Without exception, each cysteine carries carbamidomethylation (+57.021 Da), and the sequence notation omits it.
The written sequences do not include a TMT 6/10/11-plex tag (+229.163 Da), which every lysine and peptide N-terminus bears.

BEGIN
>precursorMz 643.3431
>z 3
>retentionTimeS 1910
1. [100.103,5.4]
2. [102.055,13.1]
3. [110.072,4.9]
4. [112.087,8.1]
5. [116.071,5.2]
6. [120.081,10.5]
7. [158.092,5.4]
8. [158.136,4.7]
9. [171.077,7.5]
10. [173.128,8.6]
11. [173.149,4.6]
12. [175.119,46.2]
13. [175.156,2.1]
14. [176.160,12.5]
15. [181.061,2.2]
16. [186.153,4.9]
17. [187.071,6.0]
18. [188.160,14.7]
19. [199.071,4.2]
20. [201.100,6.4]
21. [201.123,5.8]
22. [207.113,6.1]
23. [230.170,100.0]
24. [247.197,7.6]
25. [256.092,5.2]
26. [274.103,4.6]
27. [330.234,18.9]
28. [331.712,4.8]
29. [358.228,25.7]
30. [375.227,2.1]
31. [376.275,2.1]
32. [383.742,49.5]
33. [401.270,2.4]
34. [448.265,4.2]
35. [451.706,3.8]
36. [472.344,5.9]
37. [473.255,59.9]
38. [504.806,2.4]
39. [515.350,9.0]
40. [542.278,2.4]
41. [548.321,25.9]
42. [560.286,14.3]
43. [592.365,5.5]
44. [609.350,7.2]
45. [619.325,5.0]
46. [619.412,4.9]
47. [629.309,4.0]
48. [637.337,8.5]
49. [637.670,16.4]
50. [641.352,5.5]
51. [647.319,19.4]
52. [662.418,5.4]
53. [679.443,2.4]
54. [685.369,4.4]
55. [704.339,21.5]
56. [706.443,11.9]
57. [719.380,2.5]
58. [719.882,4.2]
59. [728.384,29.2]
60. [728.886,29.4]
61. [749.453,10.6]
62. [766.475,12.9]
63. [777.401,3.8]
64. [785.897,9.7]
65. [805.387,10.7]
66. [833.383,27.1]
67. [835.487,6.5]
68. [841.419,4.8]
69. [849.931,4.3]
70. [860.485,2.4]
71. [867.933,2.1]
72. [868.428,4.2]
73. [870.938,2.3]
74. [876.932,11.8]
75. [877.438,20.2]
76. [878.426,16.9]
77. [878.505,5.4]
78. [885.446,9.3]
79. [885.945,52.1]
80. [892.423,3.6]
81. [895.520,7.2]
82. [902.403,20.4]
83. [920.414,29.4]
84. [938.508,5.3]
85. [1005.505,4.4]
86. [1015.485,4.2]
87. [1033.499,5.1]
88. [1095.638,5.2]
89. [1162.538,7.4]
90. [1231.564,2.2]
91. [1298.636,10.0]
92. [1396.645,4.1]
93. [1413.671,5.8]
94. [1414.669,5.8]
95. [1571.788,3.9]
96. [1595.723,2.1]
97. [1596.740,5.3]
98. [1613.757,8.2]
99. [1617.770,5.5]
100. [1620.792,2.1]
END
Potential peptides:
1) QDSSGQ(deam)SLESFKR (high)
Elemental formula: C76[13C]8H136N20[15N]2O29
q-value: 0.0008
Organism: Mus musculus
Measured neutral mass: 1927.007 Da
Order taken from the database: none
Peaks accounted for:
mz,ion
230.170,whole tag
473.255,b2
383.742,y4++
175.119,y1
728.886,y11++ M+1
920.414,b7
728.384,y11++
833.383,b6
548.321,y7++
358.228,b1
704.339,b5
902.403,b7-H2O
647.319,b4
330.234,a1
637.670,prec-NH3+++
560.286,b3
102.055,immonium E
766.475,y4
805.387,a6
749.453,y4-NH3
120.081,immonium F
785.897,y12++
515.350,y2-NH3
173.128,int SL-CO
637.337,prec-H2O+++
112.087,immonium R-NH3
1162.538,b9
895.520,y5
187.071,int GQ(deam)
201.123,int SL
641.352,y9++
592.365,int SFK
158.092,y1-NH3
662.418,y3-NH3
1095.638,y7
256.092,int SGQ(deam)-H2O
1033.499,b8
619.325,a4
331.712,y3-NH3++
274.103,int SGQ(deam)
1005.505,a8
448.265,y5++
1015.485,b8-H2O
719.882,y11-H2O++ M+1
1396.645,b11
629.309,b4-H2O
892.423,a7
719.380,y11-H2O++
504.806,y6++
679.443,y3
542.278,b3-H2O
1231.564,b10-H2O
375.227,y4-NH3++

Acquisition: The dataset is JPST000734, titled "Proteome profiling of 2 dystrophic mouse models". Organism(s): Mus musculus. The sample: strain: C57BL/6 background; material: tibialis anterior muscle; health: mixed: healthy and Duchenne muscular dystrophy models; multiplexed genotypes: wild type, mdx, mdx52 (3 mice each); fraction: IEF fraction 58. The digest was prepared with trypsin. Note that the data were acquired on Q Exactive with HCD fragmentation.